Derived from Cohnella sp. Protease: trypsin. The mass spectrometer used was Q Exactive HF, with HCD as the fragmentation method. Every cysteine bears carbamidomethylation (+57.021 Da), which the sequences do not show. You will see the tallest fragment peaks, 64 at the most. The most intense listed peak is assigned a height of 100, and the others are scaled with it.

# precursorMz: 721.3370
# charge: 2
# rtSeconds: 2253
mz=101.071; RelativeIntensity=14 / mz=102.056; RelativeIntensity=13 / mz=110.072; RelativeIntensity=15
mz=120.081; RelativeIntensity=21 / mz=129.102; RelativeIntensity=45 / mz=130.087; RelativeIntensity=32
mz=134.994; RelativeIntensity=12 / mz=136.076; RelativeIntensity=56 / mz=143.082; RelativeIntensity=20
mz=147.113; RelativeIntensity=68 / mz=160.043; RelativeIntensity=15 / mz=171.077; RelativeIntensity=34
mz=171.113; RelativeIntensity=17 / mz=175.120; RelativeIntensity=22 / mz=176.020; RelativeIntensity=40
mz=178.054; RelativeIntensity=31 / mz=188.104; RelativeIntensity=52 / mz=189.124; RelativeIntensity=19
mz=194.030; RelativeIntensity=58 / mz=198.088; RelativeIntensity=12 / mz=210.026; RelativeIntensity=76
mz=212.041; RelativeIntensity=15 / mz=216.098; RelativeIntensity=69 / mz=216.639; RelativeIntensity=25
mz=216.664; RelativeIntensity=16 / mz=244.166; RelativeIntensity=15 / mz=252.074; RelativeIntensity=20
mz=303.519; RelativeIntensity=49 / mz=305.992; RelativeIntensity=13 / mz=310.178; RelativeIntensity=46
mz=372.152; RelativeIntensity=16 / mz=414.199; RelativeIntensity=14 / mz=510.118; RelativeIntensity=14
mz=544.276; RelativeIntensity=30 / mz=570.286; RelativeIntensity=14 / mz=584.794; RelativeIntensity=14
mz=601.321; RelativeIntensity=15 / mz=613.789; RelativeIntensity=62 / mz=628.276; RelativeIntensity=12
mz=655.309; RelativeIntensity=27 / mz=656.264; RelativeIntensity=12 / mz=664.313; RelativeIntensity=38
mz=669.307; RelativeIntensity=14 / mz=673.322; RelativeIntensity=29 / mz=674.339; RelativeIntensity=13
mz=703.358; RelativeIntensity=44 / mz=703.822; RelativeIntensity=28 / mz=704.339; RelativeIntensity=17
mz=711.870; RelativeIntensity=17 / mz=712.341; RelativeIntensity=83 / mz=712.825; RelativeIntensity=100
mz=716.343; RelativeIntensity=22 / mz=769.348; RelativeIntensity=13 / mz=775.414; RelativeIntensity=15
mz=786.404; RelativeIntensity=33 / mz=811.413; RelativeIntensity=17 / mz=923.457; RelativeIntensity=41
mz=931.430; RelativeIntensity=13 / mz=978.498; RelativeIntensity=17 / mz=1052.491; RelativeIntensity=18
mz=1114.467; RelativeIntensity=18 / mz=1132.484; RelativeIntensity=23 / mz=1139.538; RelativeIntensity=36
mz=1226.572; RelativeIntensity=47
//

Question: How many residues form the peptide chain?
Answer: Residues: 12.

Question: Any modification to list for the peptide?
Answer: Negative.

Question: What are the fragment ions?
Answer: y(1) at 147.113 | y(2) at 310.178 | y(4) at 544.276 | y(5) at 673.322 | y(6) at 786.404 | y(7) at 923.457 | y(9) at 1139.538 | y(10) at 1226.572 | y(10)++ at 613.789 | y(11)++ at 664.313 | b(2) at 216.098 | b(6) at 656.264 | b(7) at 769.348 | b(10) at 1132.484 | y(1)-H2O at 129.102 | y(1)-NH3 at 130.087 | y(5)-H2O at 655.309 | b(2)-H2O at 198.088 | b(4)-H2O at 372.152 | a(2) at 188.104 | p-NH3++ at 712.825 | Imm-E at 102.056 | Imm-H at 110.072 | Imm-F at 120.081 | Imm-Y at 136.076

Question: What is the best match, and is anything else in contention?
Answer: NTSSEHLESFYK
Est. probability: 99%

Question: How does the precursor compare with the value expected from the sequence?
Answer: Theory gives m/z 721.3333; the error is then +5.1 ppm.

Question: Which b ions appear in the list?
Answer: b2, b6, b7 and b10.